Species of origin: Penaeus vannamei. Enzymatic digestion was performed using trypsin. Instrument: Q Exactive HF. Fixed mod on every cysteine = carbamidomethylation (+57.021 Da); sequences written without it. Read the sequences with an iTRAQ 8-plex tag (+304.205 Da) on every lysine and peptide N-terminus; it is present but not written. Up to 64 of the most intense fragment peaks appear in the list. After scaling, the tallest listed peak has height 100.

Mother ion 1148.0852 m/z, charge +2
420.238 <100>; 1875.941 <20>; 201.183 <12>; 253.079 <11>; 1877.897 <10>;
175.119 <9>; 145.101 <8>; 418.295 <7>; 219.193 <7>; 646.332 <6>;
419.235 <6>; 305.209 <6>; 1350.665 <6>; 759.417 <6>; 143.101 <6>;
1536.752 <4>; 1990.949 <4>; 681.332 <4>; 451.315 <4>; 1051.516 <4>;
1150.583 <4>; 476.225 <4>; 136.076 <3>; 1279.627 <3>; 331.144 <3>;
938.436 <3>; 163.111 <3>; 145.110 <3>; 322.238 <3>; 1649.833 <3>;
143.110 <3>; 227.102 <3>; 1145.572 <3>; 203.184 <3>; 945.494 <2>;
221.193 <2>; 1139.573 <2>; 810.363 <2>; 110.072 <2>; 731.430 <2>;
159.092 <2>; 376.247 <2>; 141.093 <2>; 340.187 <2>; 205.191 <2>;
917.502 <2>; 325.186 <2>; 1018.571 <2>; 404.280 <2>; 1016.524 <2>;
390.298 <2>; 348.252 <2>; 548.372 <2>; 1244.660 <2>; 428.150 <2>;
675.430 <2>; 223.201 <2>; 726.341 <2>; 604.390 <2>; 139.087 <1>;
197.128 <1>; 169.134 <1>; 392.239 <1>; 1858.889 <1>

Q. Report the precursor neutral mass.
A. The m/z less the proton mass (1.00728), all multiplied by 2, is 2294.156 Da.

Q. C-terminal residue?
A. Arginine, i.e. R.

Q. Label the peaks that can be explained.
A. 136.076 immonium Y; 159.092 immonium W; 175.119 y1; 227.102 PE internal; 340.187 PEL internal; 392.239 a1; 420.238 b1; 646.332 b3; 681.332 y5; 726.341 PELWAE internal; 759.417 b4; 810.363 y6; 917.502 a5; 938.436 y7; 945.494 b5; 1016.524 b6; 1051.516 y8; 1139.573 precursor-NH3++; 1145.572 b7; 1150.583 y9; 1244.660 b8; 1279.627 y10; 1350.665 y11; 1536.752 y12; 1649.833 y13; 1858.889 y15-NH3; 1875.941 y15

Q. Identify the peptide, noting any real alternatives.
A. DPELWAEVLQETNQYR
Estimated confidence: 99%